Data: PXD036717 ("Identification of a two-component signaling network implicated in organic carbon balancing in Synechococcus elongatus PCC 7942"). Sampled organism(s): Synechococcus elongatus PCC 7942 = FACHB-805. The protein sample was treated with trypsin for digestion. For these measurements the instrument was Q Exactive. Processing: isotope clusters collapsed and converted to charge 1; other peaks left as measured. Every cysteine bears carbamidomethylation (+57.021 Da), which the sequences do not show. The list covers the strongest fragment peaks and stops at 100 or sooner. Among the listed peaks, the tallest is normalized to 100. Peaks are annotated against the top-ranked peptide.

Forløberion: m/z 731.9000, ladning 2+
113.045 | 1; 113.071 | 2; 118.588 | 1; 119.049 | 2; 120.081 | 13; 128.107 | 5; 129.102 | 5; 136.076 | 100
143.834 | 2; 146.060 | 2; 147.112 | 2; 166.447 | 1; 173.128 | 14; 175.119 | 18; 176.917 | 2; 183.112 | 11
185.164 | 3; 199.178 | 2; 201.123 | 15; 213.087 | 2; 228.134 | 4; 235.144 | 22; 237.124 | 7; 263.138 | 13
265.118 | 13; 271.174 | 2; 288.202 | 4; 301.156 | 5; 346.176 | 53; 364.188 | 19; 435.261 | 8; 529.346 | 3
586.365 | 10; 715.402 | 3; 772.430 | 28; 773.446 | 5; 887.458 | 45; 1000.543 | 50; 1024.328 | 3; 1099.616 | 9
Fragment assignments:
175.119	y1
288.202	y2
529.346	y4
586.365	y5
715.402	y6
772.430	y7
887.458	y8
1000.543	y9
1099.616	y10
201.123	b2
364.188	b3
271.174	y2-NH3
183.112	b2-H2O
346.176	b3-H2O
173.128	a2
235.144	internal-YV-CO
237.124	internal-TY-CO
263.138	internal-YV
265.118	internal-TY
136.076	immonium Y
Best candidate: VTYVIDGEGQIIR
Confidence: very strong, 99%
PTMs: none
Molecular formula: C65H107N17O21
Calculated mass: 1461.7827 Da
Precursor error: +1.8 ppm
Matched intensity: 86%
Bonds covered: 10 of 12
From protein: thioredoxin-dependent peroxiredoxin (Synpcc7942_2180, Q31L59)
Organism: Synechococcus elongatus
Stretches of unproven order: V1-T2, Q10-I11